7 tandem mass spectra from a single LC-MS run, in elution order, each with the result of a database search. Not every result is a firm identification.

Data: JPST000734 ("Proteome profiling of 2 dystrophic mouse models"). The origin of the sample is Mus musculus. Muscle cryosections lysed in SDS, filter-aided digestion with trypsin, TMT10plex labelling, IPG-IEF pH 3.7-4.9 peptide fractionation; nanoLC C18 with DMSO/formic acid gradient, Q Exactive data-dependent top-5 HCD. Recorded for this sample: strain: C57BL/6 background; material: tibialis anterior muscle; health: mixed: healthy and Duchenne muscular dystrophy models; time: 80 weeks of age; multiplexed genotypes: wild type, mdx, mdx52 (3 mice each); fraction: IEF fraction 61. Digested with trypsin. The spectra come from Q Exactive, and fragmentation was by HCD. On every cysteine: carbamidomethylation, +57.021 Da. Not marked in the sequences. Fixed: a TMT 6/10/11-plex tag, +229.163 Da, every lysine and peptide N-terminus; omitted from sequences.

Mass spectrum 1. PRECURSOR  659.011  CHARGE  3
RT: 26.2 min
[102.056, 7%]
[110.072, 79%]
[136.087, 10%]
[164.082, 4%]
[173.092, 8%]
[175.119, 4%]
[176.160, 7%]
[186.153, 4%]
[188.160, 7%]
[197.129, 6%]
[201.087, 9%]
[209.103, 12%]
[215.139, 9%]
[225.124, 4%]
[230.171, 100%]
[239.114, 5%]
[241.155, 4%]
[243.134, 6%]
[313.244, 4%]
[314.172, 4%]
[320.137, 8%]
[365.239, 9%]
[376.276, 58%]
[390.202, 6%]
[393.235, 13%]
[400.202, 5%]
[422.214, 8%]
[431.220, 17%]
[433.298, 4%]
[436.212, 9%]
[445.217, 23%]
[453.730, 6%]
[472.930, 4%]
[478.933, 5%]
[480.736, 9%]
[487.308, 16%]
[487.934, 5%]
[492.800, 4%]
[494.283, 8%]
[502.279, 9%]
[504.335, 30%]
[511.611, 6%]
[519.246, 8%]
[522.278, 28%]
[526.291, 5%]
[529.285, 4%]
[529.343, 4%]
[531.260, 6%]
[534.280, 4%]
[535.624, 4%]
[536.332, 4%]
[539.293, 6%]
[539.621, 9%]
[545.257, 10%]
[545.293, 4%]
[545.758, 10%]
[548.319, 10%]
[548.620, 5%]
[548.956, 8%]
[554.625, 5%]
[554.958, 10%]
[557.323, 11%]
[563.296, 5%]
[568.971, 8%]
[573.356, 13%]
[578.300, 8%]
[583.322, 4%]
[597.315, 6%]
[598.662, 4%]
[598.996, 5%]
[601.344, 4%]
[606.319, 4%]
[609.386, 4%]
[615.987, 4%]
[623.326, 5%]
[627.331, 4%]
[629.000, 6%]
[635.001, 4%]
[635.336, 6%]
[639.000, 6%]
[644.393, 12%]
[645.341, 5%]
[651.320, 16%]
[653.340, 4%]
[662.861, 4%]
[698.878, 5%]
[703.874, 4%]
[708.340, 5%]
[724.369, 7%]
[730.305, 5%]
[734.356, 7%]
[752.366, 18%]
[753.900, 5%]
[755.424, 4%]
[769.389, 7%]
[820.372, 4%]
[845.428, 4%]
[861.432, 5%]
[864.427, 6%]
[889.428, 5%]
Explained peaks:
y(1) +K	376.276
y(2) +Q	504.335
y(3) +S[Dehydrated]	573.356
y(4) +A	644.393
y(10)²⁺	662.861
b(1) +Y	393.235
b(2) +E	522.278
b(3) +E	651.320
b(4) +T	752.366
b(5) +H	889.428
b(5)²⁺	445.217
b(6)²⁺ +A	480.736
b(7)²⁺ +E	545.257
y(2)-NH3	487.308
y(5)-H2O	755.424
b(4)-H2O	734.356
b(5)-H2O²⁺	436.212
a(1)	365.239
a(2)	494.283
a(3)	623.326
a(4)	724.369
a(5)	861.432
precursor-NH3³⁺	653.340
int. AE-CO	173.092
int. AE	201.087
int. HA	209.103
int. EL-CO	215.139
int. EL-H2O	225.124
int. TH	239.114
int. EL	243.134
int. AEL	314.172
imm. E	102.056
imm. H	110.072
tag ion	230.171
b(7)²⁺ iso1	545.758
Peptide call: YEETHAELEAS[Dehydrated]QK
Certainty: highly likely, 90%
Calculated mass: 1974.0100 Da | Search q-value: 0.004

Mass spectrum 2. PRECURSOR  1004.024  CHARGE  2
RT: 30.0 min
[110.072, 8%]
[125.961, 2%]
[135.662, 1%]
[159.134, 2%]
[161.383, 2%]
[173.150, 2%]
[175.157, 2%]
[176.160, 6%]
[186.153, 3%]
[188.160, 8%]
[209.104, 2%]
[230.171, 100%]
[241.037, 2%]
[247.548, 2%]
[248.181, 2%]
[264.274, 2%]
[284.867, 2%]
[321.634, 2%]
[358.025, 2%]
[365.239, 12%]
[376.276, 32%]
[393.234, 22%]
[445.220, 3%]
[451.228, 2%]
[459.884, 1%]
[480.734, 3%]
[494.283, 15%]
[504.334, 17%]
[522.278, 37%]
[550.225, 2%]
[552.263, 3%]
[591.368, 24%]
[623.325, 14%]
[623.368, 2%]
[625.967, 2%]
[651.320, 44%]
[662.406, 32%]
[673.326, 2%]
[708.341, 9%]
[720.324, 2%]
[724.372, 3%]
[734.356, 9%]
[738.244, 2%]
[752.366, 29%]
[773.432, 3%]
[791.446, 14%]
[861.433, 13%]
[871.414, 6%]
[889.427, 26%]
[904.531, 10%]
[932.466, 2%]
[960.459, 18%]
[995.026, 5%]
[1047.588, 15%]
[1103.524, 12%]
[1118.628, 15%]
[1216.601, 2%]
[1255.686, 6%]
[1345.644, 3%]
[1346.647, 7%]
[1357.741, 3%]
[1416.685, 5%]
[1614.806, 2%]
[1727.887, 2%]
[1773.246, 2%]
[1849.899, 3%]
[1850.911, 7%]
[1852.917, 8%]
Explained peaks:
y(1) +K	376.276
y(2) +Q	504.334
y(3) +S	591.368
y(4) +A	662.406
y(5) +E	791.446
y(6) +L	904.531
y(7) +E[Methyl]	1047.588
y(8) +A	1118.628
y(9) +H	1255.686
y(12) +EET	1614.806
b(1) +Y	393.234
b(2) +E	522.278
b(3) +E	651.320
b(4) +T	752.366
b(5) +H	889.427
b(6) +A	960.459
b(6)²⁺	480.734
b(7) +E[Methyl]	1103.524
b(7)²⁺	552.263
b(8) +L	1216.601
b(9) +E	1345.644
b(9)²⁺	673.326
b(10) +A	1416.685
y(5)-H2O	773.432
b(4)-H2O	734.356
b(5)-H2O	871.414
a(1)	365.239
a(2)	494.283
a(3)	623.325
a(4)	724.372
a(5)	861.433
a(6)	932.466
precursor-H2O²⁺	995.026
int. HA	209.104
imm. H	110.072
tag ion	230.171
Peptide call: YEETHAE[Methyl]LEASQK
Certainty: highly likely, 90%
Calculated mass: 2006.0362 Da | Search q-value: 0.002

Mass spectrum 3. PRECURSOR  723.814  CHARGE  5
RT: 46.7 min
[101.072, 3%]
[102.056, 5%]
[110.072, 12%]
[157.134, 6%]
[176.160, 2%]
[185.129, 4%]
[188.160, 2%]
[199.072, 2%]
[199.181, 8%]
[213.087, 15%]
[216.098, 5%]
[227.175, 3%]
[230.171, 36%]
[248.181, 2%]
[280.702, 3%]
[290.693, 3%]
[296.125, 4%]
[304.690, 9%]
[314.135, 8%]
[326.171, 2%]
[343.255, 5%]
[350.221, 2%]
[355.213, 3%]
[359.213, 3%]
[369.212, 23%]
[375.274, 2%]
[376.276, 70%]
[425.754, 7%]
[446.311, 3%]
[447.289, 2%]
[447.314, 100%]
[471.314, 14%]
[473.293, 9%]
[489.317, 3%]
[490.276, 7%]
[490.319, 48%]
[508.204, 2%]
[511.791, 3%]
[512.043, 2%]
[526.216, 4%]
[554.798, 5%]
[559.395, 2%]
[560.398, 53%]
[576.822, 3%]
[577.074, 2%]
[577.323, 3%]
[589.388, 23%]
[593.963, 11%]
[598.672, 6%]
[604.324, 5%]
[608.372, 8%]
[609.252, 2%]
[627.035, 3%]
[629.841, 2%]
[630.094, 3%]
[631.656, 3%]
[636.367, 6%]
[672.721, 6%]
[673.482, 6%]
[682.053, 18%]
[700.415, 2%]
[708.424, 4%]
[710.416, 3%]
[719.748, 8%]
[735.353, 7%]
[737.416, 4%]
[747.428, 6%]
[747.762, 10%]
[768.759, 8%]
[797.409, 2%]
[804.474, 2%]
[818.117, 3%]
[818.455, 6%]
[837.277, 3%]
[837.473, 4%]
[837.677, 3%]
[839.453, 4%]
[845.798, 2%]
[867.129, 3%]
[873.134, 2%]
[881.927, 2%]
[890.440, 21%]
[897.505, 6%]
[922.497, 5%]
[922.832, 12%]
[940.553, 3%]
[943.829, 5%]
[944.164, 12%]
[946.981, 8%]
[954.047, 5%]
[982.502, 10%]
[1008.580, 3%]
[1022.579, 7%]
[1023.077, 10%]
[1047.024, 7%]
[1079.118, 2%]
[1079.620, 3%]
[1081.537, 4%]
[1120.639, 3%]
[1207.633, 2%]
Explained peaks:
y(1) +K	376.276
y(2) +A	447.314
y(3) +L	560.398
y(3)²⁺	280.702
y(4) +I	673.482
b(1) +E	359.213
b(4) +AW[Trp->Kynurenin]D	735.353
b(6) +KD	1207.633
b(6)²⁺	604.324
b(9)²⁺ +KTQ	897.505
b(9)³⁺	598.672
b(10)²⁺ +I	954.047
b(10)³⁺	636.367
b(11)²⁺ +H	1022.579
b(11)³⁺	682.053
b(12)²⁺ +I	1079.118
b(12)³⁺	719.748
b(13)³⁺ +M[Oxidation]	768.759
b(15)³⁺ +PD	839.453
b(16)³⁺ +T	873.134
b(18)³⁺ +PD	943.829
int. LA-CO	157.134
int. LA	185.129
int. II-CO	199.181
int. PD	213.087
int. II	227.175
int. PDT-H2O	296.125
int. PDT	314.135
int. PDI	326.171
int. DK	473.293
int. PDTPD	526.216
imm. Q	101.072
imm. E	102.056
imm. H	110.072
tag ion	230.171
b(18)³⁺ iso1	944.164
b(11)²⁺ iso1	1023.077
b(12)²⁺ iso1	1079.620
Peptide call: EAW[Trp->Kynurenin]DKDKTQIHIM[Oxidation]PDTPDIILAK
Certainty: more likely than not, 75%
Close rivals: EAW[Trp->Kynurenin]DKDKTQIHIMPDTP[Oxidation]DIILAK, less likely, 5%; EAW[Trp->Kynurenin]DKDKTQIHIMP[Oxidation]DTPDIILAK, less likely, 5%; other, less likely, 15%

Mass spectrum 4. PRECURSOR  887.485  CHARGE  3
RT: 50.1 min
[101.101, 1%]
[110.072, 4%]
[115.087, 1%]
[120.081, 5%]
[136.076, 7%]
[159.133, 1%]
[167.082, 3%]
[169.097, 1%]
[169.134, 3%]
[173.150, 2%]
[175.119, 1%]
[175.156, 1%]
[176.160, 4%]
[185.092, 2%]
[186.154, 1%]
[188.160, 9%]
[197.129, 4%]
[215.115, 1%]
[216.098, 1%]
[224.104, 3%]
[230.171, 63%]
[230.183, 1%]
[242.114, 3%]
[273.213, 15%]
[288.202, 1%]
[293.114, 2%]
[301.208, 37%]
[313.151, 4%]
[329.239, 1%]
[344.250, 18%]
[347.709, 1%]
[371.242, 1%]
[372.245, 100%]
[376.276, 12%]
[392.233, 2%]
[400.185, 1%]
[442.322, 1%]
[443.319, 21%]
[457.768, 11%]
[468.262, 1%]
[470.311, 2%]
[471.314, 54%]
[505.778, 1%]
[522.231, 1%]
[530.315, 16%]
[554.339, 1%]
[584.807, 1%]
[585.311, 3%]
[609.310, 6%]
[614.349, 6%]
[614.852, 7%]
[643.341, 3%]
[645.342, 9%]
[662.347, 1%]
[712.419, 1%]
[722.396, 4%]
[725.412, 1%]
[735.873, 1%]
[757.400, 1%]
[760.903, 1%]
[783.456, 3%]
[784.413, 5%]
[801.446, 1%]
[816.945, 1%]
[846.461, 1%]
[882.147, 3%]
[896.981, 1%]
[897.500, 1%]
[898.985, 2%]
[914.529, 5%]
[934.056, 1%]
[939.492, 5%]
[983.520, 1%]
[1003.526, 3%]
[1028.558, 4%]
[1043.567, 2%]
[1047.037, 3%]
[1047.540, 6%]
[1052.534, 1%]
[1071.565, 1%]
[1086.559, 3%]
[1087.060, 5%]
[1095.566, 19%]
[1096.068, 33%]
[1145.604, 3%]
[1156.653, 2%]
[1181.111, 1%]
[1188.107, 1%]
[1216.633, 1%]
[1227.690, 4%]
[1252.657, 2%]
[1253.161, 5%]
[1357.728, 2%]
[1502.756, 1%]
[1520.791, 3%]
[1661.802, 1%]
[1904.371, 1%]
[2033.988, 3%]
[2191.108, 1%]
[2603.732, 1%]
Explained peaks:
y(1) +K	376.276
y(3) +GD[Dehydrated]	530.315
y(4) +D	645.342
y(5) +R	801.446
y(6) +L	914.529
y(6)²⁺	457.768
y(7) +E	1043.567
y(8) +L	1156.653
y(9) +A	1227.690
y(9)²⁺	614.349
y(12)²⁺ +IYE	816.945
y(15)²⁺ +STG	939.492
y(17)²⁺ +GA	1003.526
y(18)²⁺ +S	1047.037
y(19)²⁺ +P	1095.566
b(1) +A	301.208
b(2) +A	372.245
b(3) +V	471.314
b(6) +PSG	712.419
b(7) +A	783.456
b(10) +STG	1028.558
y(5)-NH3	784.413
y(6)-NH3	897.500
y(11)-NH3	1502.756
y(19)-H2O²⁺	1086.559
y(19)-NH3²⁺	1087.060
a(1)	273.213
a(2)	344.250
a(3)	443.319
int. PS-H2O	167.082
int. VP-CO	169.134
int. PS	185.092
int. VP	197.129
int. SGA	216.098
int. PSG-H2O	224.104
int. PSG	242.114
int. YE	293.114
int. PSGA	313.151
int. PSGAS	400.185
imm. Y	136.076
tag ion	230.171
y(9)²⁺ iso1	614.852
y(18)²⁺ iso1	1047.540
y(19)²⁺ iso1	1096.068
Peptide call: AAVPSGASTGIYEALELRDGD[Dehydrated]K
Certainty: highly likely, 85%
Close rivals: other, less likely, 15%
Calculated mass: 2659.4223 Da | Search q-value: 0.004

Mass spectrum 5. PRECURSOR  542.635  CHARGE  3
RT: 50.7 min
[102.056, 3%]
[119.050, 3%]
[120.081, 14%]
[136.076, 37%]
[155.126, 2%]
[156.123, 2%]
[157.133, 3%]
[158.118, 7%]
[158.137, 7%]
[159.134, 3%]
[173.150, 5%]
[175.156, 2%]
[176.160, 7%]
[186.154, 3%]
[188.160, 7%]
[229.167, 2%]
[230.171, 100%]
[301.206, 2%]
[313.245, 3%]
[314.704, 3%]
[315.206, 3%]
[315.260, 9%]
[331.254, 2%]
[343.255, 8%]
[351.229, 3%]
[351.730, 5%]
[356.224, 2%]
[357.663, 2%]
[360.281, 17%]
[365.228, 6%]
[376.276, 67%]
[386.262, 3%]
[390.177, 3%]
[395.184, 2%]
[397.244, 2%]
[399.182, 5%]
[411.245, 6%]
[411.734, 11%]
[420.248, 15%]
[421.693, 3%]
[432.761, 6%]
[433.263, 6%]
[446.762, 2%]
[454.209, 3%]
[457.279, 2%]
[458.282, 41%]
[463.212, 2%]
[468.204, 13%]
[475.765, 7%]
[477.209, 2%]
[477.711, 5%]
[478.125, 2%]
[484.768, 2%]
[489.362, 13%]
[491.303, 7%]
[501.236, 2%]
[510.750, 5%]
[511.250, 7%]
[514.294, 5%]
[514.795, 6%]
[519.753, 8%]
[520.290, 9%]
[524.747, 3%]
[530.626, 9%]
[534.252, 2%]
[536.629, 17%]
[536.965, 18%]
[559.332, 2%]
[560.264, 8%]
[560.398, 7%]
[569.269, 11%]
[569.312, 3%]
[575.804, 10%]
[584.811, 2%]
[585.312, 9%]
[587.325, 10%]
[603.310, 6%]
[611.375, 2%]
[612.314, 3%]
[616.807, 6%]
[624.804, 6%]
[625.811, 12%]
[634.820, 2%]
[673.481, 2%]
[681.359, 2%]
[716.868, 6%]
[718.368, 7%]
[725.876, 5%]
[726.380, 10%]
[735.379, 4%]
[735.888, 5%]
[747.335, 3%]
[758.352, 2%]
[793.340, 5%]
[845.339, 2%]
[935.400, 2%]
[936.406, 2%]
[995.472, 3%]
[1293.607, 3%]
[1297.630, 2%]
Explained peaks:
y(1) +K	376.276
y(2) +L	489.362
y(3) +A	560.398
y(4) +L	673.481
y(6)²⁺ +E[Cation:Ca]Q	484.768
y(7)²⁺ +A	520.290
y(8)²⁺ +E	584.811
b(1) +L	343.255
b(2) +D	458.282
b(3) +E	587.325
y(6)-H2O²⁺	475.765
y(8)-H2O²⁺	575.804
b(3)-H2O	569.312
b(6)-H2O	935.400
a(1)	315.260
a(3)	559.332
precursor-H2O³⁺	536.629
imm. E	102.056
tag ion	230.171
precursor-H2O³⁺ iso1	536.965
b(6)-H2O iso1	936.406
Peptide call: LDEAEQLALK with a calcium ion in place of two protons (+37.947 Da); the site is not settled
Certainty: about even, 45%
Close rivals: LDEAEQIALK with a calcium ion in place of two protons (+37.947 Da) (unlocalised), about even, 45%

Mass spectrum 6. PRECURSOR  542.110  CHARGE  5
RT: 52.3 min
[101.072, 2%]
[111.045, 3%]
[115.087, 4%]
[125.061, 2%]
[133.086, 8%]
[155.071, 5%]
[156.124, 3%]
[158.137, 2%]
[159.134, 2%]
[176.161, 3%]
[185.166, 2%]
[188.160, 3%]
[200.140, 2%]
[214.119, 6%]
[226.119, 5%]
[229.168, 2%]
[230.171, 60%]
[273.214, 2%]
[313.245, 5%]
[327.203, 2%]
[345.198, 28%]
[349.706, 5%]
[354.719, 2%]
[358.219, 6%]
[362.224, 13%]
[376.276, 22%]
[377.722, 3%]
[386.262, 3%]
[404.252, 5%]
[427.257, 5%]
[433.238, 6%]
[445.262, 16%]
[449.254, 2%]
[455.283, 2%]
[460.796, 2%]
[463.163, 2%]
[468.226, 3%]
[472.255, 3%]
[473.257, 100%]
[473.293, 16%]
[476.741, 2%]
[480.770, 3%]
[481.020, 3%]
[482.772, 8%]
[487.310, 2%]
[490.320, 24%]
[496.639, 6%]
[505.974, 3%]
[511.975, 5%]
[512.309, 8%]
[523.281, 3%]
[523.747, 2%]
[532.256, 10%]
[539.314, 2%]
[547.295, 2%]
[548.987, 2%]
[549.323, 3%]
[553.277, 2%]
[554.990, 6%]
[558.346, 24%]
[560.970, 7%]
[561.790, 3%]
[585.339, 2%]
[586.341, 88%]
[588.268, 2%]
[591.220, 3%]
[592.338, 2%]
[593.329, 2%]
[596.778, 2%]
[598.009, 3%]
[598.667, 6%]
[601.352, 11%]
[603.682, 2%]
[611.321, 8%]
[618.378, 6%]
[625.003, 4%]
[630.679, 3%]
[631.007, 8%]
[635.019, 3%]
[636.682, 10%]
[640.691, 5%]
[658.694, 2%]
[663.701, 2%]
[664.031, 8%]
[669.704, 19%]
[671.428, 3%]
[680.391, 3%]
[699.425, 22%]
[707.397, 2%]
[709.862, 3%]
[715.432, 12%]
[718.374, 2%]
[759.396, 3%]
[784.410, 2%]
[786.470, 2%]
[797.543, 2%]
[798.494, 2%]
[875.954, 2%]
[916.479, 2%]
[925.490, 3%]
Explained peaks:
y(1) +K	376.276
y(2) +N	490.320
y(3) +Q	618.378
y(4) +P	715.432
y(4)²⁺	358.219
y(5) +A	786.470
y(9)²⁺	784.410
y(9)³⁺	523.281
y(10)³⁺ +L	560.970
y(11)³⁺ +L	598.667
b(1) +D	345.198
b(2) +Q	473.257
b(3) +L	586.341
b(4) +I	699.425
b(5) +V	798.494
y(2)-NH3	473.293
y(3)-NH3	601.352
y(4)-NH3²⁺	349.706
y(6)-NH3²⁺	449.254
y(8)-H2O²⁺	596.778
a(2)	445.262
a(3)	558.346
a(4)	671.428
int. PQ	226.119
imm. Q	101.072
tag ion	230.171
Peptide call: DQLIVDLLKEEQAPQNK, carrying a potassium ion in place of a proton (+37.956 Da) at an undetermined site
Certainty: highly likely, 90%

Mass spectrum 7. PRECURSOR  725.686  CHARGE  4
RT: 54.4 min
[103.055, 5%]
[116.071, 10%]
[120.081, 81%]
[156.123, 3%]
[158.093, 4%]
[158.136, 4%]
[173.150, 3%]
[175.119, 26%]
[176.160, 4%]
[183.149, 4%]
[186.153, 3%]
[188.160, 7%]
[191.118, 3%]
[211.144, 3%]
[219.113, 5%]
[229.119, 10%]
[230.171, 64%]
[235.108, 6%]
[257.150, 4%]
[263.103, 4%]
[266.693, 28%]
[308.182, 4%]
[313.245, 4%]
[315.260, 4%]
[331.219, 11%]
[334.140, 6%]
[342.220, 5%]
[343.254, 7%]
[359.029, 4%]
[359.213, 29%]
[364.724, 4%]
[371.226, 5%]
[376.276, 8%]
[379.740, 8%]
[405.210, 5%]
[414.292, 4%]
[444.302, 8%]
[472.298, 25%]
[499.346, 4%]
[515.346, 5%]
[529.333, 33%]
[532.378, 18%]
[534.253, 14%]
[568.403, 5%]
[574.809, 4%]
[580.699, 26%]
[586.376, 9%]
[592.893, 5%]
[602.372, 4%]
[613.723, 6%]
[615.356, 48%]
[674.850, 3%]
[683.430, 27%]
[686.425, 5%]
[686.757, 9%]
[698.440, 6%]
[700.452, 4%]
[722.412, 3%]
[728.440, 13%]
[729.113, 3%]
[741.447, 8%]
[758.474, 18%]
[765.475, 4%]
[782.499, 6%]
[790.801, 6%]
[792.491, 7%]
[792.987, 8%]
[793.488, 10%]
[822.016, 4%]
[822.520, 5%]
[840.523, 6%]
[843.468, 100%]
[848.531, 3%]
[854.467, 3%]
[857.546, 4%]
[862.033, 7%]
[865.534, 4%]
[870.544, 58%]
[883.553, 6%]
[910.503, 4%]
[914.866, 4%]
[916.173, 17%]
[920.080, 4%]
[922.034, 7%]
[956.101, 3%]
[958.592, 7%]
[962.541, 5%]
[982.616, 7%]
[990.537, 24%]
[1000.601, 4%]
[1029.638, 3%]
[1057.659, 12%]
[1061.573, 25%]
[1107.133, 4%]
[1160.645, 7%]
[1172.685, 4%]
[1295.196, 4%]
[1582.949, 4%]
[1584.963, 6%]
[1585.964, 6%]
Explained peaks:
y(1) +R	175.119
y(2) +K	532.378
y(2)²⁺	266.693
y(4) +PE	758.474
y(4)²⁺	379.740
y(5) +V	857.546
y(6) +T	958.592
y(7) +V	1057.659
y(7)²⁺	529.333
y(8) +D	1172.685
y(9)²⁺ +K	765.475
y(10)²⁺ +L	822.016
y(11)²⁺ +P	870.544
y(11)³⁺	580.699
y(12)²⁺ +V	920.080
y(12)³⁺	613.723
y(14)³⁺ +FA	686.425
b(1) +E	359.213
b(2) +I	472.298
b(3) +E[Methyl]	615.356
b(4) +L	728.440
b(5) +D	843.468
b(6) +F	990.537
b(7) +A	1061.573
b(8) +V	1160.645
b(12)²⁺	922.034
y(1)-NH3	158.093
y(2)-NH3	515.346
y(4)-NH3	741.447
y(4)-NH3²⁺	371.226
y(5)-NH3	840.523
y(11)-NH3²⁺	862.033
a(2)	444.302
a(6)	962.541
int. PL-CO	183.149
int. FA-CO	191.118
int. PL	211.144
int. FA	219.113
int. LD	229.119
int. DF-CO	235.108
int. IE[Methyl]	257.150
int. DF	263.103
int. DFA	334.140
int. PLK	568.403
int. LKD	586.376
int. PLKD	683.430
int. PLKDV	782.499
int. PLKDVT	883.553
imm. F	120.081
tag ion	230.171
y(14)³⁺ iso1	686.757
y(10)²⁺ iso1	822.520
Peptide call: EIE[Methyl]LDFAVPLKDVTVPEKR
Certainty: highly likely, 90%
Calculated mass: 2898.7039 Da | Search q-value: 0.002